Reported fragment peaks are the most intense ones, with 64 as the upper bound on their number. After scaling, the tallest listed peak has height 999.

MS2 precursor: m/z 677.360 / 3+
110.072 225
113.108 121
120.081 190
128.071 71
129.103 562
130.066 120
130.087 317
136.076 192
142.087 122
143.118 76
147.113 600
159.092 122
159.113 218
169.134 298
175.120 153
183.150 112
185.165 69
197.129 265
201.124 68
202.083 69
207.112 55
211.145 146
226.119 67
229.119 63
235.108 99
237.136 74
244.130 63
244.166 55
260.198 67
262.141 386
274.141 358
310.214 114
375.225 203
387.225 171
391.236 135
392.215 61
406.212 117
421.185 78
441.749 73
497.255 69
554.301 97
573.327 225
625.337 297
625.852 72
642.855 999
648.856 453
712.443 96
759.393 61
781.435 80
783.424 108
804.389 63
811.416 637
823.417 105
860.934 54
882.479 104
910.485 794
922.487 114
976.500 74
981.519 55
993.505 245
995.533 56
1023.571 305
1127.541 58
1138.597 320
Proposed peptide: IPVISNVDAQPHADPDTIK [strong, 90%]
Monoisotopic mass: 2029.0480 Da; Bonds covered: 8 of 18; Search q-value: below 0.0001; Observed mass: 2029.058 Da; Residues the ladder does not order: I1-P2, S5-Q10, P11-H12, A13-D14, P15-T17
Fragment assignments:
110.072 225 imm(H)
113.108 121 unassigned
120.081 190 unassigned
128.071 71 unassigned
129.103 562 y1-H2O+
130.066 120 unassigned
130.087 317 y1-NH3+
136.076 192 unassigned
142.087 122 unassigned
143.118 76 unassigned
147.113 600 y1+
159.092 122 unassigned
159.113 218 unassigned
169.134 298 unassigned
175.120 153 unassigned
183.150 112 a2+
185.165 69 unassigned
197.129 265 unassigned
201.124 68 unassigned
202.083 69 unassigned
207.112 55 unassigned
211.145 146 b2+
226.119 67 unassigned
229.119 63 unassigned
235.108 99 unassigned
237.136 74 unassigned
244.130 63 unassigned
244.166 55 unassigned
260.198 67 y2+
262.141 386 unassigned
274.141 358 unassigned
310.214 114 b3+
375.225 203 unassigned
387.225 171 unassigned
391.236 135 unassigned
392.215 61 unassigned
406.212 117 unassigned
421.185 78 unassigned
441.749 73 unassigned
497.255 69 y9++
554.301 97 unassigned
573.327 225 y5+
625.337 297 unassigned
625.852 72 unassigned
642.855 999 unassigned
648.856 453 unassigned
712.443 96 unassigned
759.393 61 y7+
781.435 80 unassigned
783.424 108 unassigned
804.389 63 y15++
811.416 637 unassigned
823.417 105 unassigned
860.934 54 y16++
882.479 104 unassigned
910.485 794 unassigned
922.487 114 unassigned
976.500 74 unassigned
981.519 55 unassigned
993.505 245 y9+
995.533 56 unassigned
1023.571 305 unassigned
1127.541 58 unassigned
1138.597 320 unassigned

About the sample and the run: Enzymatic digestion was performed using trypsin. Method used for fragmentation: HCD.